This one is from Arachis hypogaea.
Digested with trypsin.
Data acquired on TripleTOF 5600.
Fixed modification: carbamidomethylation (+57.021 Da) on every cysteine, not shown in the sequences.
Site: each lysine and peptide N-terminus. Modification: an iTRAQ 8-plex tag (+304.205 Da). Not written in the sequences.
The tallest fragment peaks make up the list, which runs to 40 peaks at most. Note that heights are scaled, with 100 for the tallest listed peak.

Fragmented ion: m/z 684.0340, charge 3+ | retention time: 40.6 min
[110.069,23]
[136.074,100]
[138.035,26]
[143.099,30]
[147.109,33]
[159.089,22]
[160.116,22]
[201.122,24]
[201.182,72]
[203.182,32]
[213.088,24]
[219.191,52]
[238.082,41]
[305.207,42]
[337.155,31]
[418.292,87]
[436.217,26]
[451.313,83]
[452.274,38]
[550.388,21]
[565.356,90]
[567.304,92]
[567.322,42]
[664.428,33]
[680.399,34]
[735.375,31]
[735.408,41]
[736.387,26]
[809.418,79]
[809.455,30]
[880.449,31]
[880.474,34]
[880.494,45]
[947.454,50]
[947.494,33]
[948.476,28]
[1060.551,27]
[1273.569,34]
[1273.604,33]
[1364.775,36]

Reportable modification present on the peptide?
None to report.

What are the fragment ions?
451.313 y1 +K, 565.356 y2 +N, 664.428 y3 +V, 452.274 b1 +F, 567.304 b2 +D, 680.399 b3 +L, 880.474 b5 +EA, 1273.604 b8 +YDD, 136.074 Imm-Y

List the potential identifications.
FDLEAYDDLVNK
Certainty: 0.99

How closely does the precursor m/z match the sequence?
Calculation gives m/z 684.0366, hence an error of -3.8 ppm.

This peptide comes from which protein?
4-hydroxy-tetrahydrodipicolinate synthase (Ahy_B08g089121, A0A444XWV8), residues 103 to 114 (other genes whose proteins hold it: 3).